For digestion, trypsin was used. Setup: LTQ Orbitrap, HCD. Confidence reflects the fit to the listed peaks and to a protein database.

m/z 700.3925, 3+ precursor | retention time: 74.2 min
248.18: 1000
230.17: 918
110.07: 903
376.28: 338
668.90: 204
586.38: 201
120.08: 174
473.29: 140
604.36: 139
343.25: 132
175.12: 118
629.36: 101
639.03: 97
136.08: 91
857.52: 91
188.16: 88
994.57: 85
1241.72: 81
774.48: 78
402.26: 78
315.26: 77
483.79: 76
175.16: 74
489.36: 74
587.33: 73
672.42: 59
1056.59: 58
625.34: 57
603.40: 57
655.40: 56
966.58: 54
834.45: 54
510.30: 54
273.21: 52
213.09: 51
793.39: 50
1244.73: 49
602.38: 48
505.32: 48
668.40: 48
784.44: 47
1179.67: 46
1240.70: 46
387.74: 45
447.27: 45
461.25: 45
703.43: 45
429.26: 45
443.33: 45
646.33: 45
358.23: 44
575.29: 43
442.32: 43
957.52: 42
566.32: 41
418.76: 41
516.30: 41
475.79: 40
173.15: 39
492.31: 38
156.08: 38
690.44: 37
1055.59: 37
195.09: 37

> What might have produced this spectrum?
(+229.16)-TAAILHGGSPDFVGNGK(+229.16)
Est. probability: 99%

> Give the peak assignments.
y1 376.28, y4 604.36, y5 703.43, b2 402.26, b3 473.29, b4 586.38, b6²⁺ 418.76, b7²⁺ 447.27, b8²⁺ 475.79, b11²⁺ 625.34, b9-H2O²⁺ 510.30, H immonium 110.07, F immonium 120.08, intact tag 230.17
Likely also present: (+229.16)-TDEAFFDSENDPEK(+229.16) [z=3] - b3 575.29, y3 602.38, b4 646.33, b5 793.39